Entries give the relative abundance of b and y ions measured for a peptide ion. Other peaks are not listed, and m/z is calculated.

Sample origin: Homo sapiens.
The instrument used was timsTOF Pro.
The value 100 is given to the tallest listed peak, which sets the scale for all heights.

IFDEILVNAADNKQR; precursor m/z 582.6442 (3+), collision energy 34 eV
Masse 261.160, Int. 68 b2
Masse 505.229, Int. 40 b4
Masse 508.268, Int. 100 y9++
Masse 564.810, Int. 70 y10++
Masse 660.342, Int. 50 y5
Masse 731.379, Int. 5 y6
Masse 802.417, Int. 40 y7
Masse 916.460, Int. 76 y8
Masse 1015.528, Int. 35 y9
Masse 1015.546, Int. 43 b9
Masse 1128.612, Int. 56 y10

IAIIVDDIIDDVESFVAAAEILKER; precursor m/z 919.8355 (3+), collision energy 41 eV
Masse 411.297, Int. 100 b4
Masse 510.365, Int. 50 b5
Masse 658.425, Int. 54 y5
Masse 853.503, Int. 27 b8
Masse 858.504, Int. 40 y7
Masse 896.460, Int. 40 y16++
Masse 953.002, Int. 38 y17++
Masse 1124.571, Int. 45 y20++
Masse 1174.105, Int. 51 y21++

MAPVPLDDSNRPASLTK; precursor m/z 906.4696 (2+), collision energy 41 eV
Masse 399.206, Int. 56 b4
Masse 448.277, Int. 94 y4
Masse 496.259, Int. 47 b5
Masse 886.510, Int. 99 y8
Masse 973.543, Int. 84 y9
Masse 1088.569, Int. 40 y10
Masse 1203.596, Int. 53 y11
Masse 1413.733, Int. 100 y13

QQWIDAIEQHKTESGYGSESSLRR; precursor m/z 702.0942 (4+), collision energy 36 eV
Masse 599.794, Int. 62 y11++
Masse 664.315, Int. 24 y12++
Masse 714.839, Int. 36 y13++
Masse 778.887, Int. 100 y14++
Masse 847.416, Int. 33 y15++
Masse 847.910, Int. 63 b14++
Masse 911.446, Int. 37 y16++
Masse 975.967, Int. 41 y17++
Masse 1032.509, Int. 53 y18++
Masse 1068.027, Int. 63 y19++
Masse 1125.541, Int. 61 y20++

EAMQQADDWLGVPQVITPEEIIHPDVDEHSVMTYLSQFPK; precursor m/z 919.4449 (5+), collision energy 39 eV
Masse 244.166, Int. 75 y2
Masse 460.186, Int. 71 b4
Masse 588.245, Int. 38 b5
Masse 606.325, Int. 56 y5
Masse 659.282, Int. 34 b6
Masse 719.409, Int. 50 y6
Masse 774.309, Int. 43 b7
Masse 783.885, Int. 20 y13++
Masse 882.472, Int. 43 y7
Masse 889.336, Int. 29 b8
Masse 983.520, Int. 8 y8
Masse 996.972, Int. 89 y17++
Masse 1065.502, Int. 71 y18++
Masse 1075.415, Int. 63 b9
Masse 1114.560, Int. 57 y9
Masse 1122.044, Int. 100 y19++
Masse 1188.499, Int. 52 b10

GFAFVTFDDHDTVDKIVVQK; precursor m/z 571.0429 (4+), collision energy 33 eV
Masse 473.308, Int. 32 y4
Masse 586.392, Int. 65 y5
Masse 641.362, Int. 9 y11++
Masse 714.487, Int. 69 y6
Masse 784.339, Int. 64 b14++
Masse 829.514, Int. 87 y7
Masse 829.923, Int. 100 y14++
Masse 954.462, Int. 9 b17++

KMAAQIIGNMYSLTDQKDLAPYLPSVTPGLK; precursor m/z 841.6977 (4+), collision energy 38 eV
Masse 317.218, Int. 5 y3
Masse 331.180, Int. 28 b3
Masse 399.740, Int. 57 y8++
Masse 402.217, Int. 12 b4
Masse 414.271, Int. 44 y4
Masse 515.319, Int. 59 y5
Masse 529.778, Int. 11 b10++
Masse 530.276, Int. 74 b5
Masse 586.340, Int. 50 y11++
Masse 611.310, Int. 46 b11++
Masse 614.387, Int. 49 y6
Masse 643.360, Int. 36 b6
Masse 654.826, Int. 37 b12++
Masse 701.419, Int. 41 y7
Masse 756.444, Int. 6 b7
Masse 798.472, Int. 100 y8
Masse 813.465, Int. 28 b8
Masse 911.556, Int. 12 y9
Masse 927.508, Int. 10 b9
Masse 1004.995, Int. 38 b18++
Masse 1058.549, Int. 26 b10
Masse 1061.537, Int. 43 b19++
Masse 1072.086, Int. 41 y20++
Masse 1074.619, Int. 27 y10
Masse 1097.056, Int. 52 b20++
Masse 1145.582, Int. 12 b21++
Masse 1171.672, Int. 5 y11
Masse 1221.612, Int. 17 b11
Masse 1227.114, Int. 22 b22++
Masse 1283.656, Int. 24 b23++

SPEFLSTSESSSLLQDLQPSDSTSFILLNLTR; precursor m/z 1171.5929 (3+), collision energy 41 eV
Masse 389.251, Int. 22 y3
Masse 461.203, Int. 50 b4
Masse 503.294, Int. 45 y4
Masse 574.287, Int. 26 b5
Masse 616.378, Int. 29 y5
Masse 729.462, Int. 38 y6
Masse 762.367, Int. 21 b7
Masse 782.422, Int. 100 y14++
Masse 842.546, Int. 36 y7
Masse 846.452, Int. 49 y15++
Masse 849.399, Int. 43 b8
Masse 960.507, Int. 38 y17++
Masse 978.441, Int. 34 b9
Masse 989.614, Int. 36 y8
Masse 1024.537, Int. 32 y18++
Masse 1065.474, Int. 4 b10
Masse 1152.505, Int. 33 b11
Masse 1177.694, Int. 25 y10
Masse 1376.206, Int. 44 y25++
Masse 1465.706, Int. 34 b14
Masse 1563.838, Int. 40 y14
Masse 1593.764, Int. 13 b15

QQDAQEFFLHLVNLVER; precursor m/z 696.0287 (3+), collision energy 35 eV
Masse 304.162, Int. 78 y2
Masse 403.230, Int. 56 y3
Masse 443.188, Int. 27 b4
Masse 490.288, Int. 100 y8++
Masse 571.247, Int. 40 b5
Masse 620.364, Int. 53 y10++
Masse 630.357, Int. 31 y5
Masse 693.898, Int. 6 y11++
Masse 700.290, Int. 46 b6
Masse 729.425, Int. 50 y6
Masse 758.420, Int. 45 y12++
Masse 822.449, Int. 92 y13++
Masse 842.509, Int. 56 y7
Masse 847.358, Int. 76 b7
Masse 857.967, Int. 59 y14++
Masse 915.481, Int. 99 y15++
Masse 979.510, Int. 42 y16++
Masse 979.568, Int. 34 y8
Masse 1092.652, Int. 29 y9
Masse 1239.721, Int. 43 y10

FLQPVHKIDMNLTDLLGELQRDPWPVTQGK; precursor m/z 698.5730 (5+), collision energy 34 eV
Masse 261.160, Int. 19 b2
Masse 389.218, Int. 26 b3
Masse 433.241, Int. 41 y4
Masse 532.309, Int. 30 y5
Masse 629.362, Int. 35 y6
Masse 656.344, Int. 4 y11++
Masse 712.886, Int. 46 y12++
Masse 722.398, Int. 30 b6
Masse 777.407, Int. 43 y13++
Masse 805.918, Int. 42 y14++
Masse 826.927, Int. 100 b14++
Masse 883.469, Int. 39 b15++
Masse 919.002, Int. 48 y16++